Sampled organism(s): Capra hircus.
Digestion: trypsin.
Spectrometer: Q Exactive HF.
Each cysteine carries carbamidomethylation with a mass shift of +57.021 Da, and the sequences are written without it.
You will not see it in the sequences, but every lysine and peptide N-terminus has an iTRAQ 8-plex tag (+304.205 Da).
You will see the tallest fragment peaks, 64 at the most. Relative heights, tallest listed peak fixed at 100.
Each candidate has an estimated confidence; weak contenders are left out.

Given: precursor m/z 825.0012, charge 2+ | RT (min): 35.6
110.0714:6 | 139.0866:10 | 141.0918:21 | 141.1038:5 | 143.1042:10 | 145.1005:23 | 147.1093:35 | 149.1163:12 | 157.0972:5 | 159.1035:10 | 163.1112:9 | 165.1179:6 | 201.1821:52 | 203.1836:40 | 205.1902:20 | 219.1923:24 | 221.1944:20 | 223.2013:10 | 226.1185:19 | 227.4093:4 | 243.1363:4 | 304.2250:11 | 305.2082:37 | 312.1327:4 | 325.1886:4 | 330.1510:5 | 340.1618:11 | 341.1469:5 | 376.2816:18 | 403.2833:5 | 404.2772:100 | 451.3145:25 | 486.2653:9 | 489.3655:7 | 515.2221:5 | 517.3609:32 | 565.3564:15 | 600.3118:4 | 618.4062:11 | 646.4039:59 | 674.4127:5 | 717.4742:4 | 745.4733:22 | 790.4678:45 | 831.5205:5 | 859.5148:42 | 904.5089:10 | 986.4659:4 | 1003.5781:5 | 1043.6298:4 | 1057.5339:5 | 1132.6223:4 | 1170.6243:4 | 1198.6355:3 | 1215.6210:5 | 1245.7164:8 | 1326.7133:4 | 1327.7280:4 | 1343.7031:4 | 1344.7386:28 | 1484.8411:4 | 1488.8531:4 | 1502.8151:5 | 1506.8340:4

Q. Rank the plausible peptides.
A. VLEVNPQNK
Probability correct: 0.90
Runners-up: none

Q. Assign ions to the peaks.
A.
int. PQ 226.12
tag ion 305.21
int. NPQ 340.16
a1 376.28
b1 404.28
y1 451.31
a2 489.37
b2 517.36
y2 565.36
a3 618.41
b3 646.40
a4 717.47
b4 745.47
y4 790.47
a5 831.52
b5 859.51
y5 904.51
y6 1003.58
y7 1132.62
y8 1245.72

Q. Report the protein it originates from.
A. peptidylprolyl isomerase (FKBP5, A0A8C2PHW5), residues 384 to 392.

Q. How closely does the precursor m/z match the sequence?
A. The error is +6.6 ppm relative to the theoretical m/z of 824.9957.